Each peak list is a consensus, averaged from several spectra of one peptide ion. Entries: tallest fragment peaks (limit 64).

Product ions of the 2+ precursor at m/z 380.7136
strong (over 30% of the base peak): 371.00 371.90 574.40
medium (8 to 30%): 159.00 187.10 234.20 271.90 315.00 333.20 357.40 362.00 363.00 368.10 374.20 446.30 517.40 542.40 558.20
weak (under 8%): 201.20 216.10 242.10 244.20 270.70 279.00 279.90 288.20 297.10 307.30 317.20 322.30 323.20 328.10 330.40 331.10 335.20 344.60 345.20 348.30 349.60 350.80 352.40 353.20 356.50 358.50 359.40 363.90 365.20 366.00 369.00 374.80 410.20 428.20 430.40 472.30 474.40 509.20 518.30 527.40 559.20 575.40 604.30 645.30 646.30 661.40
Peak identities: 234.20 -> y2; 333.20 -> y3; 446.30 -> y4; 517.40 -> y5; 574.40 -> y6; 187.10 -> b2; 244.20 -> b3; 428.20 -> b5; 527.40 -> b6; 297.10 -> b4-H2O; 410.20 -> b5-H2O; 159.00 -> a2; 371.90 -> precursor-H2O++; 575.40 -> y6 isotope
Candidates:
  DAGALVSK: confident
Molecular formula: C32H57N9O12
Matched intensity: 44%
Protein match: Probable metalloprotease arx1 (arx1, O60180)
Species: Schizosaccharomyces pombe
Residues whose order the peaks leave open: D1-A2, S7-K8

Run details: In terms of species, the sample is from Schizosaccharomyces pombe. Fragmented using CID. Expect fragment mass errors of up to 0.5 m/z.